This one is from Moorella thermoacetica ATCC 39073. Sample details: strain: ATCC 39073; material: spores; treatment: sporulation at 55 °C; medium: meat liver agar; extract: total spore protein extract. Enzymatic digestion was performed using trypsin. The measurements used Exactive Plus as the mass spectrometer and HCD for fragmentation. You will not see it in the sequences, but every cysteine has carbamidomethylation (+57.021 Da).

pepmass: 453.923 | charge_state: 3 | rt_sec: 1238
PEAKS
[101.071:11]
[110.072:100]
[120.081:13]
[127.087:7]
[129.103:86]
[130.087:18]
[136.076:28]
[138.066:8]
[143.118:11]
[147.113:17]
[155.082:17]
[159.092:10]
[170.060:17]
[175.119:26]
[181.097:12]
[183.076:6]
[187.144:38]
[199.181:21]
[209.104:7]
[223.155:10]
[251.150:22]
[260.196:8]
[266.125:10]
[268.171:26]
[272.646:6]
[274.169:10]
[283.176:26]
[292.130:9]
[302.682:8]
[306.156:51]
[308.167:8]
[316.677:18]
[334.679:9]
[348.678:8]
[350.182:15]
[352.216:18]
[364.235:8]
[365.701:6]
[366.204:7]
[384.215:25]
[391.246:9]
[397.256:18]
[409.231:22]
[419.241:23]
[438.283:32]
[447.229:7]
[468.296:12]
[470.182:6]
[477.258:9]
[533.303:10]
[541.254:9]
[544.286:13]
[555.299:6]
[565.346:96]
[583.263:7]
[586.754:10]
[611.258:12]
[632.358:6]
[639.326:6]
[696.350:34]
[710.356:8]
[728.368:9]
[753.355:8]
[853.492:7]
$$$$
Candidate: IIHQM[+15.9949]GVPAHIK, firm
PTMs: oxidation on M5 | Calculated monoisotopic mass: 1358.7493 Da | Bond coverage: 8 of 11 | Observed mass: 1358.747 Da | Order taken from the database: I1-H3, Q4-M5
Interpreted peaks: imm Q (101.071), imm H (110.072), y1-H2O (129.103), y1-NH3 (130.087), y1 (147.113), a2 (199.181), y2 (260.196), y5++ (283.176), int PAH (306.156), b6++ (348.678), b3 (364.235), y3 (397.256), int PAHI (419.241), y4 (468.296), int HQM[+15.9949]G (470.182), y5 (565.346), b5 (639.326), b6 (696.350)